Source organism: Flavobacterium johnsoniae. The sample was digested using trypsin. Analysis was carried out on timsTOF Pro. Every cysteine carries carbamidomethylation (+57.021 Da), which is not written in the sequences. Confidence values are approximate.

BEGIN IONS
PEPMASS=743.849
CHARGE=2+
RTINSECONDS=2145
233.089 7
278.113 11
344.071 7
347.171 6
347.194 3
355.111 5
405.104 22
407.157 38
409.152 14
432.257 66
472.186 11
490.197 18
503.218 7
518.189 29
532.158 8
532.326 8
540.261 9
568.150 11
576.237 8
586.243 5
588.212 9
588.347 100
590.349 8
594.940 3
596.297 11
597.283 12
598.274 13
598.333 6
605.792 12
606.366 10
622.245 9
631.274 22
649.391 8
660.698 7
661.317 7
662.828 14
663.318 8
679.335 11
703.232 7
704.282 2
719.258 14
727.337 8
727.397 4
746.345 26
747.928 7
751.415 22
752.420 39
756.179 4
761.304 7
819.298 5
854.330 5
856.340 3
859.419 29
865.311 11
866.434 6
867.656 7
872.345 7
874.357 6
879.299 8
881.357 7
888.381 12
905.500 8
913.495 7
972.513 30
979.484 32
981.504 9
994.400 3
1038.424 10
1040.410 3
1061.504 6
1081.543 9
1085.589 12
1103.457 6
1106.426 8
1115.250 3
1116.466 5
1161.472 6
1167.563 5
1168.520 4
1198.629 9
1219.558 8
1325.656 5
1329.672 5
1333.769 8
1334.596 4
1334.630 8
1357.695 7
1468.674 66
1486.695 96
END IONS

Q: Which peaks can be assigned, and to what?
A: 432.257 y4, 588.347 y6 +GV, 751.415 y7 +Y, 979.484 y9 +NN, 278.113 b2 +YN, 407.157 b3 +E, 622.245 b5 +TN, 1168.520 b10, 596.297 y11-H2O^2, 490.197 b4-H2O, 719.258 b6-NH3, 1038.424 b9-NH3, 1486.695 p

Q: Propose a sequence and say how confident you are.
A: YNETNNYGVLSGR
Confidence: very strong, 99%

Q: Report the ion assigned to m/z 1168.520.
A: m/z 1168.520, ion b10, the first 10 residues (YNETNNYGVL), charge 1+.